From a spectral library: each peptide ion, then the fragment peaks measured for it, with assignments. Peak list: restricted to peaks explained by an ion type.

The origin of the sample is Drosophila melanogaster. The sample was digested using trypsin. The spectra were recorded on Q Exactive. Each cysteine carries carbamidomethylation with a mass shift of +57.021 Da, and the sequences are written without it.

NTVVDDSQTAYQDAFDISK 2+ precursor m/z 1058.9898
1802.8046=0.58 y_16
1703.7484=1.00 y_15
1473.6638=0.38 y_13
1258.6013=0.76 y_11
1157.5375=0.59 y_10
1086.5073=0.39 y_9
923.4537=0.34 y_8
795.3845=0.32 y_7
680.3603=0.45 y_6
462.2543=0.41 y_4
315.1665=1.00 b_3
297.1561=0.86 b_3-H2O
234.1446=0.54 y_2
216.0971=0.81 b_2
198.0873=0.52 b_2-H2O
Estimated confidence: firm, 99%

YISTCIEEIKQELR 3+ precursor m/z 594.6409
1157.6510=0.13 y_9
1044.5637=0.33 y_8
915.5280=0.15 y_7
786.4849=0.10 y_6
753.3859=0.81 y_12^2
744.8762=0.06 y_12-NH3^2
710.3654=0.07 y_11^2 13C
709.8682=0.06 y_11^2
673.4041=0.20 y_5
659.3481=0.19 y_10^2
545.3027=0.11 y_4
462.2005=0.06 int. ISTC
349.1172=0.10 int. STC
331.1071=0.11 int. STC-H2O
288.2037=0.15 y_2
277.1555=0.09 b_2
249.1597=0.82 a_2
175.1191=0.12 y_1
136.0757=1.00 imm Y
133.0430=0.16 imm C(cam)
Estimated confidence: firm, 99%

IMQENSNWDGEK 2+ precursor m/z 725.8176
1206.4861=0.41 y_10
1189.4635=0.38 y_10-NH3
1078.4309=0.41 y_9
949.3925=0.23 y_8
835.3473=0.21 y_7
748.3312=0.13 y_6
634.2834=0.21 y_5
594.7442=0.48 y_10-H2O^2
448.2018=0.30 y_4
373.1877=0.14 b_3
333.1760=0.33 y_3
245.1320=0.24 b_2
217.1368=1.00 a_2
147.1128=0.35 y_1
130.0861=0.18 y_1-NH3
129.1022=0.46 y_1-H2O
104.0535=0.14 imm M
102.0548=0.17 imm E
101.0714=0.41 imm Q
Estimated confidence: firm, 99%

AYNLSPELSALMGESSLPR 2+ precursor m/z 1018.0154
1686.8710=0.06 y_16
1573.7937=0.38 y_15
1486.7581=1.00 y_14
1389.7122=0.04 y_13
1260.6669=0.12 y_12
1147.5780=0.23 y_11
1060.5527=0.11 y_10
989.5110=0.07 y_9
876.4249=0.15 y_8
745.3818=0.14 y_7
743.8769=0.05 y_14^2
559.3214=0.08 y_5
549.2679=0.10 b_5
532.2421=0.05 b_5-NH3
462.2345=0.06 b_4
434.2408=0.04 a_4
349.1504=0.27 b_3
340.1867=0.03 int. PEL
315.1677=0.05 int. NLS
314.1339=0.03 int. SPE
278.1130=0.05 int. YN
272.1724=0.09 y_2
235.1078=0.10 b_2
228.1343=0.06 int. NL
227.1026=0.05 int. PE
217.0825=0.03 int. ES
207.1130=0.08 a_2
200.1397=0.05 int. NL-CO
175.1198=0.02 y_1
Estimated confidence: firm, 99%

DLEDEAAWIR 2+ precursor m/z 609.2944
989.4673=0.36 y_8
971.4567=0.07 y_8-H2O
860.4246=0.38 y_7
745.3981=0.17 y_6
727.3898=0.02 y_6-H2O
616.3555=0.23 y_5
545.3185=0.17 y_4
474.2814=0.15 y_3
473.1856=0.02 b_4
457.2534=0.02 y_3-NH3
358.1601=0.04 b_3
316.1134=0.02 int. DEA
288.2023=0.09 y_2
271.1762=0.02 y_2-NH3
245.0763=0.05 int. ED
243.1339=0.02 int. LE
229.1179=0.29 b_2
227.0658=0.04 int. ED-H2O
217.0819=0.03 int. ED-CO
201.1231=1.00 a_2
175.1188=0.14 y_1
159.0924=0.02 imm W
102.0552=0.07 imm E
88.0396=0.03 a_1
86.0968=0.14 imm L/I
84.0447=0.03 imm E-H2O
Estimated confidence: firm, 99%

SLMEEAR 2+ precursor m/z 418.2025
635.2816=0.52 y_5
618.2599=0.01 y_5-NH3
504.2409=0.23 y_4
486.2300=0.02 y_4-H2O
390.1324=0.02 int. MEE
375.1982=0.10 y_3
318.1448=0.03 y_5^2
261.0905=0.03 int. ME
246.1561=0.14 y_2
233.0950=0.02 int. ME-CO
229.1298=0.02 y_2-NH3
201.1234=0.21 b_2
175.1188=0.08 y_1
173.1285=1.00 a_2
158.0927=0.02 y_1-NH3
104.0532=0.18 imm M
102.0552=0.01 imm E
86.0969=0.21 imm L/I
84.0449=0.01 imm E-H2O
60.0451=0.04 a_1
Estimated confidence: firm, 99%